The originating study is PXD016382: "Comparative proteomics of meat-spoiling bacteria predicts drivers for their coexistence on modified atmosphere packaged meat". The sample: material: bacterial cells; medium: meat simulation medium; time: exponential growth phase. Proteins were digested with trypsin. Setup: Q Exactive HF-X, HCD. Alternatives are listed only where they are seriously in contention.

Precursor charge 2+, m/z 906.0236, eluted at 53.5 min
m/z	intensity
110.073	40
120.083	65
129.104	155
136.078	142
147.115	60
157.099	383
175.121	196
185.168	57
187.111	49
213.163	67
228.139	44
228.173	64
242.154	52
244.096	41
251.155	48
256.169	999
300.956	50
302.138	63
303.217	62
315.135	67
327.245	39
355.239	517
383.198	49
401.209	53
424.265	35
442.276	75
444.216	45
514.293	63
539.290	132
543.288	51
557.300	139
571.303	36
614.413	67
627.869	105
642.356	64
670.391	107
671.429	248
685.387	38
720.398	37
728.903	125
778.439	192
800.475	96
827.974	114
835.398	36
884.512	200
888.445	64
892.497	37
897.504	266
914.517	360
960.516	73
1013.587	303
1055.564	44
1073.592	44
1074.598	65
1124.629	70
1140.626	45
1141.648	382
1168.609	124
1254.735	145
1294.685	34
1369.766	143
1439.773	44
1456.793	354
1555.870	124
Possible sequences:
1. (+43.01)-LVVSDIQVNEGPTLKR, highly likely
PTMs: carbamylation on the N-terminus
Elemental formula: C78H135N23O26
Monoisotopic mass: 1809.9949 Da
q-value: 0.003
Residues whose order the peaks leave open: T13-L14
Marked peaks:
175.12,y1
303.22,y2
614.41,y5
671.43,y6
800.48,y7
914.52,y8
1013.59,y9
1141.65,y10
1254.74,y11
627.87,y11++
1369.77,y12
685.39,y12++
1456.79,y13
728.90,y13++
1555.87,y14
778.44,y14++
827.97,y15++
157.10,b1
256.17,b2
355.24,b3
442.28,b4
557.30,b5
670.39,b6
1294.69,b12
1124.63,y10-NH3
1439.77,y13-NH3
424.27,b4-H2O
539.29,b5-H2O
129.10,a1
228.17,a2
327.25,a3
187.11,VS internal
228.14,QV internal
242.15,IQ internal
244.10,NE internal
302.14,VSD internal
401.21,VVSD internal
444.22,SDIQ internal